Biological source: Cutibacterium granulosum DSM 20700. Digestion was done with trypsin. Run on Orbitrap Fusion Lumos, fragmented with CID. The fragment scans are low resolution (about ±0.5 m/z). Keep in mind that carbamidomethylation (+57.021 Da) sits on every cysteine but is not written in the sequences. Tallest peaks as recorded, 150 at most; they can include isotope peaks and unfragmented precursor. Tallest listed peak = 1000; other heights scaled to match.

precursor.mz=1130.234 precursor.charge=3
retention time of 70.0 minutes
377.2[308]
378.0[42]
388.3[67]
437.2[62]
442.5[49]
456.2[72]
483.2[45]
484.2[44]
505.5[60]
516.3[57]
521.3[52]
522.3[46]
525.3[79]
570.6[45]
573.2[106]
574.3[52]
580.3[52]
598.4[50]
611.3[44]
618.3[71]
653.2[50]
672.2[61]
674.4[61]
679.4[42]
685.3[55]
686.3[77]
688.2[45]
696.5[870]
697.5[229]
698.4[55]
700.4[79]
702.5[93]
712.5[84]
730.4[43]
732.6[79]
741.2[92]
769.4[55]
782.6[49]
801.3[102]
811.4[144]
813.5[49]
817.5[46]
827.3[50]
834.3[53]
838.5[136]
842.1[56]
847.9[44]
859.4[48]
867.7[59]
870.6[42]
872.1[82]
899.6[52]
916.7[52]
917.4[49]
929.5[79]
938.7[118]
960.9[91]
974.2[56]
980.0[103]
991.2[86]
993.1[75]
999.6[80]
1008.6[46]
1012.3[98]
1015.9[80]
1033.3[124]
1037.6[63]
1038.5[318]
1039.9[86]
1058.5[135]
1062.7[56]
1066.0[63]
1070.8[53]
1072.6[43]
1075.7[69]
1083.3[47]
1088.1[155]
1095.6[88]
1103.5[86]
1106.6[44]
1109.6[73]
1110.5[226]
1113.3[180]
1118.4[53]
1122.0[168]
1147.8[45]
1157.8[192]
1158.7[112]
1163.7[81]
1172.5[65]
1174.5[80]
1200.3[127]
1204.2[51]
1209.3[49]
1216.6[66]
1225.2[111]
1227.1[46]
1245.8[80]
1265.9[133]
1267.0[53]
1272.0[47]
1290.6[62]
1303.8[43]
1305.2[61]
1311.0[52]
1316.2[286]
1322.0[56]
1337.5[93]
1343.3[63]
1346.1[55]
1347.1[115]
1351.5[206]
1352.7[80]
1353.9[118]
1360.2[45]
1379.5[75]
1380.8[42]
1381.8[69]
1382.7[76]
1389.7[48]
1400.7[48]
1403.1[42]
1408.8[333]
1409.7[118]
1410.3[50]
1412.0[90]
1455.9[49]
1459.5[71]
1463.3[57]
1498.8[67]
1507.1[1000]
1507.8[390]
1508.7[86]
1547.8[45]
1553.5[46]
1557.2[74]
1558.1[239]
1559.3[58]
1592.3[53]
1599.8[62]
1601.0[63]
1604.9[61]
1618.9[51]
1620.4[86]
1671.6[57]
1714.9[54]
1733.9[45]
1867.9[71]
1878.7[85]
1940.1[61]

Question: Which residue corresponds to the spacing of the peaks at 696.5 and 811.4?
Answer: Measured gap 114.9 versus residue mass 115.0: a match to aspartate (D).

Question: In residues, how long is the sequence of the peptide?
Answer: 31 residues in total.

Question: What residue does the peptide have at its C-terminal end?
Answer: R, arginine.

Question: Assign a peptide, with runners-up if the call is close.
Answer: M[Oxidation]QTPVDATNTPAWATLAHLQSTLIDGPHVMR
Confidence in the match: very strong, 99%

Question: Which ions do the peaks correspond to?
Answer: y28^2+ at 1507.1, y6 at 696.5, y26^2+ at 1408.8, y29^3+ at 1038.5, b3 at 377.2, y24^2+ at 1316.2, y6 iso1 at 697.5, y25^2+ at 1351.5, y21^2+ at 1157.8, y7 at 811.4, b10-17 at 1058.5, y12 at 1353.9, b25^2+ at 1347.1, b5 at 573.2, b15^2+ at 801.3, b4-18 at 456.2, b11 at 1172.5, y9 at 1037.6, b16 at 1714.9, b5 iso1 at 574.3, b6 at 688.2, b3 iso1 at 378.0

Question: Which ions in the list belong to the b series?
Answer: b3, b5, b6, b11, b15, b16 and b25.

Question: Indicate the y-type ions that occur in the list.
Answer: y6, y7, y9, y12, y21, y24, y25, y26, y28 and y29.